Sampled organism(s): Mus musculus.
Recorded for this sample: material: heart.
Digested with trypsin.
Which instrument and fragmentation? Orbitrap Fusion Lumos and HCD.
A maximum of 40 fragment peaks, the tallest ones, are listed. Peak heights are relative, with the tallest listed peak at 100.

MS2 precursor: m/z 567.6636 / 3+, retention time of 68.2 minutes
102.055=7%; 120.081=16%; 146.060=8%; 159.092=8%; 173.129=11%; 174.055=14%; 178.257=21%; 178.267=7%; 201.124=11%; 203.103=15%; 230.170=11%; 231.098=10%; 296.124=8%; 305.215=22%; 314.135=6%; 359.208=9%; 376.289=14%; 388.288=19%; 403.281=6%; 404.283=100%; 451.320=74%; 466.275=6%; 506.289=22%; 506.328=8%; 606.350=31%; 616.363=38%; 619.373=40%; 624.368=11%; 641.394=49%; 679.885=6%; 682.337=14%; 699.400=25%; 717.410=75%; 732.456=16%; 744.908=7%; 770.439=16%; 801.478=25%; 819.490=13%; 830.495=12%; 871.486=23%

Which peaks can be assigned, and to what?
{"y1": 451.320, "y2": 641.394, "y3": 770.439, "y4": 871.486, "b1": 404.283, "b3": 616.363, "b4": 717.410, "b5": 830.495, "y2-NH3": 624.368, "b4-H2O": 699.400, "a1": 376.289, "int(TE-CO)": 203.103, "int(TE)": 231.098, "int(PDT-H2O)": 296.124, "int(PDT)": 314.135, "immonium E": 102.055, "immonium W": 159.092, "whole tag": 305.215}

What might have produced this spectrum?
[TMTpro]-VPDTITEW[Trp->Kynurenin]K[TMTpro] (probable)

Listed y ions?
y1, y2, y3 and y4.

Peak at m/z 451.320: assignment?
The m/z 451.320 peak is y1, meaning the last residue (K), charge 1+.

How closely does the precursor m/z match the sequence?
Theoretical m/z 567.6620; mass error +2.8 ppm.